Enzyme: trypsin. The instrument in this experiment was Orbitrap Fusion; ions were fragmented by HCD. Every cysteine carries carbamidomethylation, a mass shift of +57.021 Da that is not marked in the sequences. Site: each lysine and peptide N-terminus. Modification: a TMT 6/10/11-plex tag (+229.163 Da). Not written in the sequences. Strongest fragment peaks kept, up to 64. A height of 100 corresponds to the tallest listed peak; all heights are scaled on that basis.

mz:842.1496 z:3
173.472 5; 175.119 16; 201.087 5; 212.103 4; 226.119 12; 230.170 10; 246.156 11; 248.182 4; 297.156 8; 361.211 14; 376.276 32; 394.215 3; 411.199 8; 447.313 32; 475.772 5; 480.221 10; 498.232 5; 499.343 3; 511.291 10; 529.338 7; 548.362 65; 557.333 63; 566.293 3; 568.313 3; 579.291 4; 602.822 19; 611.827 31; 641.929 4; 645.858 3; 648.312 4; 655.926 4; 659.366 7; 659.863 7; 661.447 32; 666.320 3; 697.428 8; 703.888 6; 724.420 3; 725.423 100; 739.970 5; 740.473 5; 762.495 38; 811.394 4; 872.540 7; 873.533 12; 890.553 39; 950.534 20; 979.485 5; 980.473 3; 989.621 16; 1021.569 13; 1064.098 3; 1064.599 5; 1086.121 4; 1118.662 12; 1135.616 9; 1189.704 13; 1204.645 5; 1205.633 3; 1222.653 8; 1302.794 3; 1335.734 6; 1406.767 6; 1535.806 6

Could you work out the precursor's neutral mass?
The value is 2523.427 Da, the product of (m/z − 1.00728) and 3.

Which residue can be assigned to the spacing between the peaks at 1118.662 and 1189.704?
The difference is 71.042, which corresponds to alanine (A), residue mass 71.037.

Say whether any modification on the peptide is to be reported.
No.

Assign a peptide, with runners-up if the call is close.
- MPVPAPQANSLAEVQTITAK - firm, 99%

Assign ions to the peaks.
201.087: AE internal, 226.119: PQ internal, 230.170: intact tag, 297.156: APQ internal, 361.211: b(1)+, 376.276: y(1)+, 411.199: PQAN internal, 447.313: y(2)+, 498.232: PQANS internal, 529.338: a(3)+, 548.362: y(3)+, 557.333: b(3)+, 579.291: PAPQAN internal, 661.447: y(4)+, 697.428: a(5)+, 725.423: b(5)+, 762.495: y(5)+, 872.540: y(6)-H2O+, 873.533: y(6)-NH3+, 890.553: y(6)+, 950.534: b(7)+, 989.621: y(7)+, 1021.569: b(8)+, 1118.662: y(8)+, 1135.616: b(9)+, 1189.704: y(9)+, 1204.645: b(10)-H2O+, 1205.633: b(10)-NH3+, 1222.653: b(10)+, 1302.794: y(10)+, 1335.734: b(11)+, 1406.767: b(12)+, 1535.806: b(13)+

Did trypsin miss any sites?
No site was missed.

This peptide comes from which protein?
Fibrocystin-L (CHLRE_07g340450v5, A0A2K3DKH4), residues 481 to 500.

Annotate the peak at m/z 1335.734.
The peak at m/z 1335.734 belongs to b(11)+, i.e. the first 11 residues (MPVPAPQANSL), charge 1+.

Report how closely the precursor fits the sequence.
Theory gives m/z 842.1452; the error is then +5.3 ppm.